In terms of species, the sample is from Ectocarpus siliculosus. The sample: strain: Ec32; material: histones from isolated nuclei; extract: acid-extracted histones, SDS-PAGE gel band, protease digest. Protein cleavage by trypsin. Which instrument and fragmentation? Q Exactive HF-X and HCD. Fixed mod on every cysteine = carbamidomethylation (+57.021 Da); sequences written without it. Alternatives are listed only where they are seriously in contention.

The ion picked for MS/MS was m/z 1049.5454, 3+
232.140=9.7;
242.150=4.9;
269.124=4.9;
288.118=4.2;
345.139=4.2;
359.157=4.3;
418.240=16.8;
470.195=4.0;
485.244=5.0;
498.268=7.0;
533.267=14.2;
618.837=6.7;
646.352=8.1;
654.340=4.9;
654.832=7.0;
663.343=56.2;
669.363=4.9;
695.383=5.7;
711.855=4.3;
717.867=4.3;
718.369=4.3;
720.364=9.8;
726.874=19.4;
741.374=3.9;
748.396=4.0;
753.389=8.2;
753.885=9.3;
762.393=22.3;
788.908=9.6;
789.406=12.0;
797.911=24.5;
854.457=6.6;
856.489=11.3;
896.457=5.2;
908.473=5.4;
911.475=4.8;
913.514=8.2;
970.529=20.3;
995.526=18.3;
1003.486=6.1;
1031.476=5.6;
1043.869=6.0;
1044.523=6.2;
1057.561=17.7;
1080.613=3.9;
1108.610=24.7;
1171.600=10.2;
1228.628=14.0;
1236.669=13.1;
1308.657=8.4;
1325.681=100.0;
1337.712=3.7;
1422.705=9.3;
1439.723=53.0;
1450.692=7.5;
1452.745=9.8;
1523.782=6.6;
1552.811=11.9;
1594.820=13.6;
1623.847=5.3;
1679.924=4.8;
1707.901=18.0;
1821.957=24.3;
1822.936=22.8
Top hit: SPSGRPISNVIQTDAAINPGNSGGPLLDSVGR
Confidence in the match: confident
Elemental formula: C132H220N42O47
Calculated mass: 3145.6116 Da
Matched intensity: 91%
Bonds covered: 22 of 31
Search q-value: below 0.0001
Organism: Ectocarpus siliculosus
Order taken from the database: S1-R5, P6-I7, S8-N9, P25-L26, S29-V30, G31-R32
Explained peaks:
- 232.14: y2
- 242.15: int IQ
- 269.12: int NPG
- 288.12: int TDA
- 345.14: int QTD
- 359.16: int TDAA
- 418.24: y4
- 485.24: b5
- 498.27: b10^2+
- 533.27: y5
- 618.84: b12^2+
- 646.35: y6
- 654.34: y14-H2O^2+
- 654.83: y14-NH3^2+
- 663.34: y14^2+
- 669.36: b13^2+
- 695.38: b7
- 711.86: y15-NH3^2+
- 717.87: b14-H2O^2+
- 718.37: b14-NH3^2+
- 720.36: y15^2+
- 726.87: b14^2+
- 753.39: b15-H2O^2+
- 753.89: b15-NH3^2+
- 762.39: b15^2+
- 788.91: b16-H2O^2+
- 789.41: b16-NH3^2+
- 797.91: b16^2+
- 854.46: b17^2+
- 856.49: y8
- 896.46: b9
- 911.48: b18^2+
- 913.51: y9
- 970.53: y10
- 995.53: b10
- 1043.87: precursor-NH3^3+
- 1057.56: y11
- 1080.61: a11
- 1108.61: b11
- 1171.60: y12
- 1228.63: y13
- 1236.67: b12
- 1308.66: y14-NH3
- 1325.68: y14
- 1337.71: b13
- 1422.71: y15-NH3
- 1439.72: y15
- 1452.75: b14
- 1523.78: b15
- 1552.81: y16
- 1594.82: b16
- 1623.85: y17
- 1707.90: b17
- 1821.96: b18